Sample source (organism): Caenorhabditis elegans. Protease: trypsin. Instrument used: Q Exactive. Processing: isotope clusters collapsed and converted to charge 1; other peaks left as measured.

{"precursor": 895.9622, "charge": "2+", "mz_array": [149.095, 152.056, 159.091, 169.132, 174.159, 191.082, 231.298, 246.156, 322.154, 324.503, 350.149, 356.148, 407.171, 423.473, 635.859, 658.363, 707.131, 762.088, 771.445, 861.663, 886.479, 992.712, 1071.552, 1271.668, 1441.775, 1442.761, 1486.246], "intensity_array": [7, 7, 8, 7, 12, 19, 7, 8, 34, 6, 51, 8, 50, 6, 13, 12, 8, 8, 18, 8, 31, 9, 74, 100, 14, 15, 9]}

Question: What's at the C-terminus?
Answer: The residue is arginine (R).

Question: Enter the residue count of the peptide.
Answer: The peptide has 16 residues.

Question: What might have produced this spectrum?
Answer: YWGISLGQDLANVQAR
Certainty: very high

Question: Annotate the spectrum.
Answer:
- y2, 246.156
- y6, 658.363
- y7, 771.445
- y8, 886.479
- y10, 1071.552
- y12, 1271.668
- y14, 1441.775
- b2, 350.149
- b3, 407.171
- a2, 322.154
- Imm-W, 159.091

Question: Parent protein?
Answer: Piwi-like protein 1 (prg-1, P90786), residues 380 to 395.

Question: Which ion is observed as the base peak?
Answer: The signal at m/z 1271.668 corresponds to y12, namely the last 12 residues (SLGQDLANVQAR), charge 1+.

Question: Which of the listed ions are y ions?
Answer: y2, y6, y7, y8, y10, y12 and y14.